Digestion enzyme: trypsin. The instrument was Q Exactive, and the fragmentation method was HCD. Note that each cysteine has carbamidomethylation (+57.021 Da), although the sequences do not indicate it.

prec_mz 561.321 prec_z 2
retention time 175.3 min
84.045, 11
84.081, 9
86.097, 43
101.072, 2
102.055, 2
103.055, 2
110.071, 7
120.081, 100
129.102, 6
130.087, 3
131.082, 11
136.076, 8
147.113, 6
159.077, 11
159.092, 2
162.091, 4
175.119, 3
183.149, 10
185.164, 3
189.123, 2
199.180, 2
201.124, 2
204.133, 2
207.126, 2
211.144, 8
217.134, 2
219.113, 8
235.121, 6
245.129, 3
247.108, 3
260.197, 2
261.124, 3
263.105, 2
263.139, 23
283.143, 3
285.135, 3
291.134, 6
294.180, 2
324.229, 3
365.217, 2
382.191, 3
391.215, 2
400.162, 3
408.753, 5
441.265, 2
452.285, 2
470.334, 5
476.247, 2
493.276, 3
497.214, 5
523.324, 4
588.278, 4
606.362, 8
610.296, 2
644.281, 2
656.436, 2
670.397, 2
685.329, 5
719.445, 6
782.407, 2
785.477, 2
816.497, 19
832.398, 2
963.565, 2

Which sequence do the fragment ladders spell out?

In neutral form, the 2+ precursor at m/z 561.321 has a mass of 1120.627 Da.

Series: y; read from: C-terminus; start: water plus a proton (19.018):
y1 147.113: +128.095 = K
y2 294.180: +147.067 = F
y3 365.217: +71.037 = A
y4 493.276: +128.059 = Q
y5 606.362: +113.086 = L/I
y6 719.445: +113.083 = L/I
y7 816.497: +97.052 = P
y8 963.565: +147.068 = F
From the last y ion to the whole peptide (MH+): 158.07 = maybe A + S, or G + T; order not shown

So far the sequence reads <158.07>FPLLQAFK, with masses in place of the unread parts. L stands for leucine or isoleucine, which have the same mass.

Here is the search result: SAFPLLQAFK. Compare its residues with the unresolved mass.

158.07 Da is SA, whose residues add up to 158.069.
Calculated mass 1120.628 Da; observed 1120.627 Da.

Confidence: almost certain
Peaks accounted for: 147.113: y1 | 294.180: y2 | 365.217: y3 | 493.276: y4 | 606.362: y5 | 719.445: y6 | 816.497: y7 | 408.753: y7 2+ | 963.565: y8 | 159.077: b2 | 129.102: y1-H2O | 130.087: y1-NH3 | 476.247: y4-NH3 | 131.082: a2 | 183.149: internal PL-CO | 211.144: internal PL | 217.134: internal FP-CO | 219.113: internal AF | 245.129: internal FP | 324.229: internal PLL | 452.285: internal PLLQ | 523.324: internal PLLQA | 84.045: immonium Q-NH3 | 84.081: immonium K-NH3 | 86.097: immonium L/I | 101.072: immonium Q | 120.081: immonium F